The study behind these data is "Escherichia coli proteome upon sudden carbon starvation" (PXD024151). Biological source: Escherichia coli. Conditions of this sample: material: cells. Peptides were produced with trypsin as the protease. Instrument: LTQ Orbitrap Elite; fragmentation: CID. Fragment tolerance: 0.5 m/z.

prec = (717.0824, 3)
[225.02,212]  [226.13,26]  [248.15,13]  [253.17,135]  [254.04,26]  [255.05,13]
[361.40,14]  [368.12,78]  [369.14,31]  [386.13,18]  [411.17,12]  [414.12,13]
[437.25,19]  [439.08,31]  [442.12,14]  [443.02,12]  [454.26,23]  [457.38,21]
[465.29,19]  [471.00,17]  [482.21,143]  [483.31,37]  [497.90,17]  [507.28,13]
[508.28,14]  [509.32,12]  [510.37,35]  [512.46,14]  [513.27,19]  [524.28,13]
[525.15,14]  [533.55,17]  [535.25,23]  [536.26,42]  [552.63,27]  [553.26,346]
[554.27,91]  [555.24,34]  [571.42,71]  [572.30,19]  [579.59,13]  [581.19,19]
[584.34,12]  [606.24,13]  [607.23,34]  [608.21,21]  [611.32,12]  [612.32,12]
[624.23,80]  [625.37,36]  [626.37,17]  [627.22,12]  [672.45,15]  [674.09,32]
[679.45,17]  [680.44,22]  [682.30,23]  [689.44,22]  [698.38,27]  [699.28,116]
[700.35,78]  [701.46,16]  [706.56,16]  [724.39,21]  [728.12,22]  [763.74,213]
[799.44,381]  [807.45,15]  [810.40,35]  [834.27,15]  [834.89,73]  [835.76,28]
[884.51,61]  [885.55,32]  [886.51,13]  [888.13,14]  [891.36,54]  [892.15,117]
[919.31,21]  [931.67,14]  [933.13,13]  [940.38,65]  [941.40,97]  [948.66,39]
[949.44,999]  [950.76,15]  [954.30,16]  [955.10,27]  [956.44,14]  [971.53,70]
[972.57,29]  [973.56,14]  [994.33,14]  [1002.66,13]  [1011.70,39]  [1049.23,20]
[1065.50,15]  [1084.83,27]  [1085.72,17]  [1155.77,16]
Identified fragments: 225.02 -> a2 | 253.17 -> b2 | 368.12 -> b3 | 454.26 -> a4 | 482.21 -> b4 | 483.31 -> b4 13C | 535.25 -> b5-H2O | 536.26 -> b5-NH3 | 553.26 -> b5 | 571.42 -> y5 | 572.30 -> y5 13C | 607.23 -> b6-NH3 | 624.23 -> b6 | 625.37 -> b6 13C | 699.28 -> y6 | 728.12 -> y14++ | 763.74 -> y15++ | 799.44 -> y16++ | 810.40 -> b8 | 884.51 -> y8 | 885.55 -> y8 13C | 891.36 -> y18++ | 949.44 -> y19++ | 971.53 -> y9 | 972.57 -> y9 13C
Peptide call: [Delta:H(2)C(2)]-LLDNAAADLAAISGQKPLITK
Est. probability: 85%
Lower-ranked matches: anything else (prob. 15%)
PTMs: an acetaldehyde adduct on the N-terminus; Monoisotopic mass: 2148.2154 Da; Precursor mass error: +4.6 ppm; Matched intensity: 64%; Bond coverage: 11 of 20